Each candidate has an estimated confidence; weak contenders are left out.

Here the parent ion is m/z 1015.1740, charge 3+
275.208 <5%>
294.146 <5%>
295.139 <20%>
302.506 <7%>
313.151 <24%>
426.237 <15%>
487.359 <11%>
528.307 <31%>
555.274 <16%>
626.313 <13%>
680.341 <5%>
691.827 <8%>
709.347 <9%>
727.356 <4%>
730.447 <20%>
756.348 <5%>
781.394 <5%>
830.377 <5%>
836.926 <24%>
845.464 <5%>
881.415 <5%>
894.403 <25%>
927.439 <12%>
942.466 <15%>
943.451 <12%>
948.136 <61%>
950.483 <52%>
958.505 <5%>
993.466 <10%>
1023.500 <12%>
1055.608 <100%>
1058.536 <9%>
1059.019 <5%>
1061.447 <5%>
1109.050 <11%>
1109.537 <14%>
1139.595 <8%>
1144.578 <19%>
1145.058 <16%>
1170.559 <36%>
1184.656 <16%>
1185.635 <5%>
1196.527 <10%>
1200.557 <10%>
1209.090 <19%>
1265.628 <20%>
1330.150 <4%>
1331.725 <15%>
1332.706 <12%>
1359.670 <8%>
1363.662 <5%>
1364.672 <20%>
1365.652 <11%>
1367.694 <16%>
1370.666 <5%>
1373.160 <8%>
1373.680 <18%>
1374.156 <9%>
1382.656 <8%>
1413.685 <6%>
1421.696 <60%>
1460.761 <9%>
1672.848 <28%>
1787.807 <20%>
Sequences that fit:
* TVPSQLEATAEKDPDEFEPLDQDVLKK as its M+1 isotope	85%
Modifications: none | Monoisotopic mass: 3041.5081 Da | Share of listed intensity explained: 61% | Bond coverage: 17 of 26 | Precursor neutral mass: 3042.500 Da (M+1 peak)
What each peak is:
m/z 1055.608: y9+
m/z 948.136: y25+++
m/z 1421.696: y25++
m/z 528.307: y9++
m/z 1672.848: y14+
m/z 313.151: PSQ internal
m/z 836.926: y14++
m/z 295.139: PSQ-H2O internal
m/z 730.447: y6+
m/z 1364.672: y24-NH3++
m/z 1265.628: y22++
m/z 1209.090: y21++
m/z 1144.578: y20++
m/z 1184.656: y10+
m/z 555.274: PSQLE internal
m/z 1331.725: y11+
m/z 426.237: PSQL internal
m/z 1109.537: b11-H2O+
m/z 626.313: PSQLEA internal
m/z 487.359: y4+
m/z 1109.050: y19++
m/z 1200.557: y21-NH3++
m/z 1058.536: y18++
m/z 1460.761: y12+
m/z 1373.160: y24++
m/z 845.464: y7+
m/z 1370.666: b13+
m/z 275.208: y2+
m/z 958.505: y16++

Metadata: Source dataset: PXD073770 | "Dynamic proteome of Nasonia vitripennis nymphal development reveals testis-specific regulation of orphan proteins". Material from Nasonia vitripennis was analysed. The peptides come from proteins digested with trypsin. The instrument used was Q Exactive HF.